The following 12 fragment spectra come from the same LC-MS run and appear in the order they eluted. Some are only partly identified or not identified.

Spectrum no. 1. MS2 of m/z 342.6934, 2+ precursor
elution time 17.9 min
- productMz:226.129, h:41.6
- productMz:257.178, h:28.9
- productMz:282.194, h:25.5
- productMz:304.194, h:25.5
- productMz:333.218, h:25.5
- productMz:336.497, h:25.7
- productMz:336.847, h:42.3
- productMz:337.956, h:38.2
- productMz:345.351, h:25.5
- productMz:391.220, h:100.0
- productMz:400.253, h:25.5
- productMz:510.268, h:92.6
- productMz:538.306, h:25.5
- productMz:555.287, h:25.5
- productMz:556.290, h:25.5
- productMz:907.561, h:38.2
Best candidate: unassigned

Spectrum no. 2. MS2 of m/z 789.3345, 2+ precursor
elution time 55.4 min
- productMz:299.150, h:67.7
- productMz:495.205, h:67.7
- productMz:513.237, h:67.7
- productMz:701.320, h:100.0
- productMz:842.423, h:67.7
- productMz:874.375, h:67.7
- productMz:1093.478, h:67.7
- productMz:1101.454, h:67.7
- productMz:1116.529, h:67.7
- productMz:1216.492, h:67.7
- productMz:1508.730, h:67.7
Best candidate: [Gln->pyro-Glu]-QLHDDYFYHDEL 0.65 or none of these 0.35
Ions assigned:
- y(4), 513.237
- y(8), 1101.454
- y(9), 1216.492

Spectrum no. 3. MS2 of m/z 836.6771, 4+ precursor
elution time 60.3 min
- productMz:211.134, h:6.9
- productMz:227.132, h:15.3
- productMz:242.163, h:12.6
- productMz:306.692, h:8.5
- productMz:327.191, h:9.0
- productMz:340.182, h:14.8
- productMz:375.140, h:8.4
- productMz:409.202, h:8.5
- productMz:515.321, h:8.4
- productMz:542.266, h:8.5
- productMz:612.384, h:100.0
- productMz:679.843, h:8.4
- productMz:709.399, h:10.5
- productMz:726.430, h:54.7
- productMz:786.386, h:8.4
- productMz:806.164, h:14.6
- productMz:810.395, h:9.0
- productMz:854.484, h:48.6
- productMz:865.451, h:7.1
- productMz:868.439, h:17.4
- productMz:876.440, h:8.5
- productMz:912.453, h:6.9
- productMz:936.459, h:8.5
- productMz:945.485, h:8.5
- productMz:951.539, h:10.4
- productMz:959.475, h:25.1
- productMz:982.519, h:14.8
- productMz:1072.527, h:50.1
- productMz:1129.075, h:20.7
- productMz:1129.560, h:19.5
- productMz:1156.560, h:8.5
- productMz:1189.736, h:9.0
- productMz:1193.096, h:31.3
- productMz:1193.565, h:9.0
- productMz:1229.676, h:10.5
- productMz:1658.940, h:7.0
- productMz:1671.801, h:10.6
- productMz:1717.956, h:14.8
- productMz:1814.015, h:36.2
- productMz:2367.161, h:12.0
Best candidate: no peptide assigned

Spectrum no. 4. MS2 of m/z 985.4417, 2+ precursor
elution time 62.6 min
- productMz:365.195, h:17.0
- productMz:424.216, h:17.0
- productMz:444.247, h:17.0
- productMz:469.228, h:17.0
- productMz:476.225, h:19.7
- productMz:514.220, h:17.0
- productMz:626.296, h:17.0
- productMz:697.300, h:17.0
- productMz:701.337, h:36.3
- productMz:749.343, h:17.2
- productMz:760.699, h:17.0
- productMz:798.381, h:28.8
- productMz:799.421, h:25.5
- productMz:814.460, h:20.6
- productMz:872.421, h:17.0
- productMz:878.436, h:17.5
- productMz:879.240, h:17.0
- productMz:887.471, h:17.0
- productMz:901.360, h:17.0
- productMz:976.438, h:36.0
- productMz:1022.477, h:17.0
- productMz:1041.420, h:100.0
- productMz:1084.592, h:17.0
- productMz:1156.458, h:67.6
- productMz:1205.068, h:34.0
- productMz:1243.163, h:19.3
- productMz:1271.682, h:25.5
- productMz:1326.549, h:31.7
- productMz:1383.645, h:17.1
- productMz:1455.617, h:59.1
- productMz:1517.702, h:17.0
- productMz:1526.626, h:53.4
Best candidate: no confident match

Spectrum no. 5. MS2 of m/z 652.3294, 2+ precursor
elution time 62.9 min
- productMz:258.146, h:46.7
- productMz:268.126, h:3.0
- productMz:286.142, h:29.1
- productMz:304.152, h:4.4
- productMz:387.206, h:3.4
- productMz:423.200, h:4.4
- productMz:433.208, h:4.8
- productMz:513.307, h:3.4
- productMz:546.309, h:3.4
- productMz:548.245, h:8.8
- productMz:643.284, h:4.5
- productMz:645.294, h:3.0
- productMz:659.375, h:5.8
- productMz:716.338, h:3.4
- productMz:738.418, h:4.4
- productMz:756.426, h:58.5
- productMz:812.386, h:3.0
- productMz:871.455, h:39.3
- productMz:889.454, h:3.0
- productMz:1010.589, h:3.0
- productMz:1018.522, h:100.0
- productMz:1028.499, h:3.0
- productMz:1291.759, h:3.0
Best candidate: no confident match

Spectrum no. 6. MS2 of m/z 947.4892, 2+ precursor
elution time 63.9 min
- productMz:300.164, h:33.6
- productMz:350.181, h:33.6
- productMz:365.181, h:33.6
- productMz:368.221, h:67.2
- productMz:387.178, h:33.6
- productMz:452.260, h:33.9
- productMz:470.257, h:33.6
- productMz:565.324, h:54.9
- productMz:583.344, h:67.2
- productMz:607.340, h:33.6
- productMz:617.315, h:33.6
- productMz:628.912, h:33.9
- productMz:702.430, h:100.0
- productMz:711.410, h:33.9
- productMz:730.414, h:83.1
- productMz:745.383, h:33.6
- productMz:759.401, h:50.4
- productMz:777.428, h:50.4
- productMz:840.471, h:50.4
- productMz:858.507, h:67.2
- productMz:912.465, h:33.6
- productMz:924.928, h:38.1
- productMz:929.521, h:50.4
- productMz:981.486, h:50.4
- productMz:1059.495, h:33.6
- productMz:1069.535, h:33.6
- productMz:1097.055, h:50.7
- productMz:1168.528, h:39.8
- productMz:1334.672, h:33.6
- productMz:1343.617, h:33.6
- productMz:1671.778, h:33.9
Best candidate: no reliable match

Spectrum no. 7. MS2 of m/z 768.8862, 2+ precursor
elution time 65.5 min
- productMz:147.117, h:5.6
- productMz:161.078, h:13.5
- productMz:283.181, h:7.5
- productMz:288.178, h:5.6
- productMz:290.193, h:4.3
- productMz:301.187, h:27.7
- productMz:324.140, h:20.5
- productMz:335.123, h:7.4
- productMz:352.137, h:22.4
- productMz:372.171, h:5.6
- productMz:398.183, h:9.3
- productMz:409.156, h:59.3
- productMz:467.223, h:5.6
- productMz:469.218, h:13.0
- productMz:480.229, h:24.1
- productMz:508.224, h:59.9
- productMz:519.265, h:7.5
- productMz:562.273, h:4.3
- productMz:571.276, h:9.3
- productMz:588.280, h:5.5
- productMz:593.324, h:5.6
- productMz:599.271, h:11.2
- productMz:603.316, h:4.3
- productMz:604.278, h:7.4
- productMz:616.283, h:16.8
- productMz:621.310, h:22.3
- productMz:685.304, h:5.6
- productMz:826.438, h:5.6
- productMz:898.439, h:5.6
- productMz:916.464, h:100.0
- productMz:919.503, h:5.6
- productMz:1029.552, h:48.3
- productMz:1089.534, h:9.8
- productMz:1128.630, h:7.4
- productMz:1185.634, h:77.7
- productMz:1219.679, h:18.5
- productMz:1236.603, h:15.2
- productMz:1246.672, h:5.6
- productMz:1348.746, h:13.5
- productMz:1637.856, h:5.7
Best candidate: unidentified

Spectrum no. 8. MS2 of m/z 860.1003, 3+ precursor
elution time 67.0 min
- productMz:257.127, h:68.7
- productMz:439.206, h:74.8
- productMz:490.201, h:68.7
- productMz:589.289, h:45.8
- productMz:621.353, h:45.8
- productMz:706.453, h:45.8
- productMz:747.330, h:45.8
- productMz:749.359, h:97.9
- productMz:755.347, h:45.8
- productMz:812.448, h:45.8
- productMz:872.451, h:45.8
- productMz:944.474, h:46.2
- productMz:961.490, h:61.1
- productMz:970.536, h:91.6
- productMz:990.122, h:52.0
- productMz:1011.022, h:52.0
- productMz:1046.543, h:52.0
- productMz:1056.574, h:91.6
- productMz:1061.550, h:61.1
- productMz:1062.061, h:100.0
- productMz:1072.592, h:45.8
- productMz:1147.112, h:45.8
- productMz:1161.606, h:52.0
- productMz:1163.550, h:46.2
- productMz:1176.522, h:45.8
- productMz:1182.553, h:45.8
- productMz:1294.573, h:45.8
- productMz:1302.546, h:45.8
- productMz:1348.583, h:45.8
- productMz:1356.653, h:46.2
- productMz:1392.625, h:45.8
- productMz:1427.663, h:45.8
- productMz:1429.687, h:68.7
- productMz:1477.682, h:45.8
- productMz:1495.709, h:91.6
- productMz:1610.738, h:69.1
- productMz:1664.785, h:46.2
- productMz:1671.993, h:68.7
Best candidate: no reliable match

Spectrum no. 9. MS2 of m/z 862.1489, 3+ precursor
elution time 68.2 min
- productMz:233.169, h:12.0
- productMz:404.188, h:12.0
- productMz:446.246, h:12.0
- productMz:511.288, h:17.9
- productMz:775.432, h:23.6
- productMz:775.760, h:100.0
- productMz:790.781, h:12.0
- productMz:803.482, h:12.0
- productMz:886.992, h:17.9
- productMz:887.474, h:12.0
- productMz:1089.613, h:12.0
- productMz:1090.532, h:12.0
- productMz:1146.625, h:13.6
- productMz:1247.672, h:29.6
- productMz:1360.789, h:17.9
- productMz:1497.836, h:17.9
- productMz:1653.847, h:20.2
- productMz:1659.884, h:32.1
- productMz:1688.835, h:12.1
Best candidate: no peptide assigned

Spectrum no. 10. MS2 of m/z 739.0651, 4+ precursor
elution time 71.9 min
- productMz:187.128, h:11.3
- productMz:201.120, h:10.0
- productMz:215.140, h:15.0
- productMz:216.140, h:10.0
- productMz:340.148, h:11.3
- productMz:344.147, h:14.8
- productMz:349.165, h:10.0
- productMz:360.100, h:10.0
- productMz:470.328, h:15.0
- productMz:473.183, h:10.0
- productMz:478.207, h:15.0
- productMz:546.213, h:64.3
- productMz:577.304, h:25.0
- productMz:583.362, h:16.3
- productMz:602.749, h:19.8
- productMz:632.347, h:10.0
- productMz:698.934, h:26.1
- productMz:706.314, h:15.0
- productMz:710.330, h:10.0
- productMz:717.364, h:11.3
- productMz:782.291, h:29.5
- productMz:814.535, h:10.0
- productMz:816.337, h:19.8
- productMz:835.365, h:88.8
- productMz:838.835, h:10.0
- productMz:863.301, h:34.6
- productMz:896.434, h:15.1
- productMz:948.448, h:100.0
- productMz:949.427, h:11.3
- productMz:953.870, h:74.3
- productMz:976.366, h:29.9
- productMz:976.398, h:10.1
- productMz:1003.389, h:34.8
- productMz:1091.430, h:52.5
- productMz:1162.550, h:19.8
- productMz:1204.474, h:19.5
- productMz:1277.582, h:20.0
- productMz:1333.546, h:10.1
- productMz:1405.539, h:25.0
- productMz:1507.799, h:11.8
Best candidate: no confident match

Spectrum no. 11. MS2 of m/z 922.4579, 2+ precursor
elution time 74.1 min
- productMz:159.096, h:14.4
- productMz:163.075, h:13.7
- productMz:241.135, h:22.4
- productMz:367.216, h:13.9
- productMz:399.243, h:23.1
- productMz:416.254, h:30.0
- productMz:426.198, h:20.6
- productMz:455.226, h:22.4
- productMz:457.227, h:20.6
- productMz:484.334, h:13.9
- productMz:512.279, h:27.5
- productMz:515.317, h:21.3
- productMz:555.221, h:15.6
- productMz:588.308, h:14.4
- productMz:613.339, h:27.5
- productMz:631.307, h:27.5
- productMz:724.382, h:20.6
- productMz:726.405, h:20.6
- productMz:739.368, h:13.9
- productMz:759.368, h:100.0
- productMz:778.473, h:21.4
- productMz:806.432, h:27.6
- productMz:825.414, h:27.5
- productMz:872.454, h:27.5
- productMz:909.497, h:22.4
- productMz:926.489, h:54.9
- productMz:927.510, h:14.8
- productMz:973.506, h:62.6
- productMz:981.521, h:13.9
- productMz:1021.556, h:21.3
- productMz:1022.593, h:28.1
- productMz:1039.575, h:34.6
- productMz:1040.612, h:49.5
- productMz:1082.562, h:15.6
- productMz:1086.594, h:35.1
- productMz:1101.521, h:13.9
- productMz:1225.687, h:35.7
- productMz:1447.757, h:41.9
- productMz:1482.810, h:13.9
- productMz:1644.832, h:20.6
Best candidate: TPMGLLLEALGQEQEAGS 0.55 or none of these 0.45
Ions assigned:
- b(6), 613.339
- b(9), 926.489
- b(10), 1039.575
- b(10)-H2O, 1021.556

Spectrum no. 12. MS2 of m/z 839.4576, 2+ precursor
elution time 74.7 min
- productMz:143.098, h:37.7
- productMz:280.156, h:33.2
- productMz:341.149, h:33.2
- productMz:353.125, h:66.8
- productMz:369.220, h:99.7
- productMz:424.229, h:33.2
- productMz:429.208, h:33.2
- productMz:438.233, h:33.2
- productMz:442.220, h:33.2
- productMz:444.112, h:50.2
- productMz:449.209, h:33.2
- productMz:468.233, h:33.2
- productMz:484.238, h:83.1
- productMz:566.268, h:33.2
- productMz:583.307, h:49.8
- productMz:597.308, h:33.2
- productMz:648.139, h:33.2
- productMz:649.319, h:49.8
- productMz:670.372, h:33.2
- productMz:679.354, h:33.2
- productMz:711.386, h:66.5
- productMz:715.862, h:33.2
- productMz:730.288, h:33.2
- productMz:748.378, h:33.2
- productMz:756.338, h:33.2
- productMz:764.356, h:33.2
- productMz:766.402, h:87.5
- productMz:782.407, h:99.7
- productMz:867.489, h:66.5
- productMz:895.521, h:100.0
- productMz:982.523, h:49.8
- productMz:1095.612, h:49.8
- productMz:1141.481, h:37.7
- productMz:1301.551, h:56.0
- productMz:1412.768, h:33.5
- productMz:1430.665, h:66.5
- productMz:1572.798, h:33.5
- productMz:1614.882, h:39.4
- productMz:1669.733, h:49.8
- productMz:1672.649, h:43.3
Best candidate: unassigned

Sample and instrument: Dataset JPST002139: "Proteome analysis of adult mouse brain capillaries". Derived from Mus musculus. The study sets up a method to isolate brain capillaries from a single mouse brain for proteomic analysis of the blood-brain barrier. This deposit holds the adult mouse data: brain capillary fractions and whole brain lysates, later compared with neonatal capillary fractions. Recorded for this sample: time: adult. Cleaved with trypsin. Instrument = TripleTOF 5600.